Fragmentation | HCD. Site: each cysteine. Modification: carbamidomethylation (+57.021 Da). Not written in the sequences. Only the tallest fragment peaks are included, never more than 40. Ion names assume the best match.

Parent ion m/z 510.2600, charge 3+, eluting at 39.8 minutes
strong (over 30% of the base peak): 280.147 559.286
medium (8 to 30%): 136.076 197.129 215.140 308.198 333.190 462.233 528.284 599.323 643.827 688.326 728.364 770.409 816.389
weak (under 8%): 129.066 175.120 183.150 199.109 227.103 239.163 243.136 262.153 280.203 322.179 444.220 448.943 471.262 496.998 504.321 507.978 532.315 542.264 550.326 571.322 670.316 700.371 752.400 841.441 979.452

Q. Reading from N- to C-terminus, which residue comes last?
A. Arginine, written R.

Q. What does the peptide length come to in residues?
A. Residue count: 14.

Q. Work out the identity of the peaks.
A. 175.120: y1; 262.153: y2; 333.190: y3; 462.233: y4; 559.286: y5; 280.147: y5++; 688.326: y6; 816.389: y8; 979.452: y9; 643.827: y12++; 700.371: y13++; 243.136: b2; 550.326: b5; 770.409: b7; 444.220: y4-H2O; 542.264: y5-NH3; 670.316: y6-H2O; 322.179: b3-H2O; 532.315: b5-H2O; 752.400: b7-H2O; 215.140: a2; 129.066: internal-GA; 199.109: internal-EP-CO; 227.103: internal-EP; 308.198: internal-LPP; 471.262: internal-PPLY; 528.284: internal-PPLYG; 599.323: internal-PPLYGA; 136.076: imm. Y

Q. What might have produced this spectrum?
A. ELPPLYGAEPEASR - 0.90

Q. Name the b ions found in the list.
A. b2, b5 and b7.